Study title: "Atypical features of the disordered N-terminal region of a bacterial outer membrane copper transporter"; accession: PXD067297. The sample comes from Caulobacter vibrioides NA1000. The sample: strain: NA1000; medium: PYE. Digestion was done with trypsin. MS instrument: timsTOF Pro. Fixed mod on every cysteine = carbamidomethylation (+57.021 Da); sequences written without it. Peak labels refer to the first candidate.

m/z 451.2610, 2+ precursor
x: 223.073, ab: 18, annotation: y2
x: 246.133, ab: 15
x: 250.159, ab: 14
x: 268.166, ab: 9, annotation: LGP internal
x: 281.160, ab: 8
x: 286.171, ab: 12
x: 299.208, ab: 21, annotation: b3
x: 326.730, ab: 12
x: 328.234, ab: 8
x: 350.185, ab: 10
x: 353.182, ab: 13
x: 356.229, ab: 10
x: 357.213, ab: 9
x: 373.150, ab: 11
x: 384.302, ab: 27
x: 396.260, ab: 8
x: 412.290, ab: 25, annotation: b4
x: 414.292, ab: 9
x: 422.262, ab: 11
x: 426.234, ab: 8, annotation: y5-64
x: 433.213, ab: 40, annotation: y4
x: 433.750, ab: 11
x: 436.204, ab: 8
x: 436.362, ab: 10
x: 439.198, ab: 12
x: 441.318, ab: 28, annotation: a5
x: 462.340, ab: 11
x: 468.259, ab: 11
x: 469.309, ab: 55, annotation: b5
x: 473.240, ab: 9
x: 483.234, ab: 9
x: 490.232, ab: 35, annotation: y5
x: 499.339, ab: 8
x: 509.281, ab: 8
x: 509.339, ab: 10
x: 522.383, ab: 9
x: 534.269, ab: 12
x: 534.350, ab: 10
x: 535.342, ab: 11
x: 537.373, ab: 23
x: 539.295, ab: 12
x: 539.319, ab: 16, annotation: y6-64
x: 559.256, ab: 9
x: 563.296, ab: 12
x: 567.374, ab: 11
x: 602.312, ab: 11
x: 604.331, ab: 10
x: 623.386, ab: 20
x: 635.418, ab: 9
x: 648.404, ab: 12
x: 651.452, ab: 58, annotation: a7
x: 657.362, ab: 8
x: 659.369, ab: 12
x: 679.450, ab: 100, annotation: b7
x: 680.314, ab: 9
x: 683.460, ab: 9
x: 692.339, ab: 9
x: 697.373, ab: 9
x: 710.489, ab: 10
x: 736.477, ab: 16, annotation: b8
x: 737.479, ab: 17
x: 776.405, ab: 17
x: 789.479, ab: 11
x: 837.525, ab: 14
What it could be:
  KGLLGPLGM(+15.99) (99%)
PTMs: oxidation on M9 | Monoisotopic mass: 900.5103 Da | Share of listed intensity explained: 42% | Cleavages seen: 5 of 8 | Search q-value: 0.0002 | Source protein: Outer membrane protein assembly factor BamD (bamD, Q9A6U9) | Neutral mass: 900.507 Da